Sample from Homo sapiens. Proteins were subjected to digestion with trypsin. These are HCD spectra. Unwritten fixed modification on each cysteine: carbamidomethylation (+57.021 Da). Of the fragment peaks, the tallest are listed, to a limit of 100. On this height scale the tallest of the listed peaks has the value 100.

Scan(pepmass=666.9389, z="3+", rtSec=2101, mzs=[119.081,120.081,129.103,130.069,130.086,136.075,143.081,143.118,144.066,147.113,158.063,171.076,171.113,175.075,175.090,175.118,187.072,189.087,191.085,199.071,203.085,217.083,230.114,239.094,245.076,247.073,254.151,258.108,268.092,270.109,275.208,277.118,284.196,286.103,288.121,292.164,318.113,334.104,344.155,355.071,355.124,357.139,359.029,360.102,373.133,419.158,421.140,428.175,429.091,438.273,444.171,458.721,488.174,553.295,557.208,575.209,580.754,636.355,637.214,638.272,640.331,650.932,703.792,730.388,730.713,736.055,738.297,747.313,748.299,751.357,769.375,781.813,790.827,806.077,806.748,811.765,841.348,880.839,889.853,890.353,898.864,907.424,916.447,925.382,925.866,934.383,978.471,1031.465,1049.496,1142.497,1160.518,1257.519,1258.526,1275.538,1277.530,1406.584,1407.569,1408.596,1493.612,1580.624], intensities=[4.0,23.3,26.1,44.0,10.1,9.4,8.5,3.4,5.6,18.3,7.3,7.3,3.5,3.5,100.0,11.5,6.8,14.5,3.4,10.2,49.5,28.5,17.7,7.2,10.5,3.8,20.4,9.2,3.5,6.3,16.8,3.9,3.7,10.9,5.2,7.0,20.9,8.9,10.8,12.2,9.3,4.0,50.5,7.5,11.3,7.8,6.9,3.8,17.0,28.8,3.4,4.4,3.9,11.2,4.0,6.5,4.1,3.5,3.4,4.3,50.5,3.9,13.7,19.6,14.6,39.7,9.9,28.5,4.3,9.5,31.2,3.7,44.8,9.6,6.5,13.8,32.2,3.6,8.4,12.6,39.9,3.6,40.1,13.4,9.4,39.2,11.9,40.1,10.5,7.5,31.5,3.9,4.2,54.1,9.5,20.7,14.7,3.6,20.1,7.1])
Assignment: MADTSSMDEDFESDYKK
Probability: 0.99
Modified residues: none
Elemental formula: C82H123N19O35S2
Explained intensity: 68%
Backbone bonds with an ion: 16 of 16
Protein match: Ubiquitin carboxyl-terminal hydrolase 32 (USP32, Q8NFA0)
Location: 1583-1599
Organism: Homo sapiens
Neutral mass: 1997.795 Da
Order not shown by the fragments: none
What each peak is:
  120.081 imm. F
  129.103 y1-18
  130.086 y1-17
  136.075 imm. Y
  147.113 y1
  171.076 TS-18 internal
  175.090 a2
  187.072 AD internal
  189.087 TS internal
  199.071 DT-18 internal
  203.085 b2
  217.083 DT internal
  245.076 DE internal
  247.073 MD internal
  270.109 ADT-18 internal
  275.208 y2
  277.118 FE internal
  288.121 ADT internal
  292.164 YK internal
  318.113 b3
  360.102 DED internal
  419.158 b4
  421.140 SSMD internal
  438.273 y3
  458.721 y7(2+)
  488.174 b5-18
  553.295 y4
  575.209 b6-18
  580.754 y9(2+)
  638.272 y10(2+)
  640.331 y5
  703.792 y11(2+)
  738.297 y12-18(2+)
  747.313 y12(2+)
  751.357 y6-18
  769.375 y6
  781.813 y13-18(2+)
  790.827 y13(2+)
  841.348 y14(2+)
  889.853 y15-18(2+)
  890.353 y15-17(2+)
  898.864 y15(2+)
  916.447 y7
  925.382 y16-18(2+)
  925.866 y16-17(2+)
  934.383 y16(2+)
  1031.465 y8
  1142.497 y9-18
  1160.518 y9
  1257.519 y10-18
  1258.526 y10-17
  1275.538 y10
  1406.584 y11
  1493.612 y12
  1580.624 y13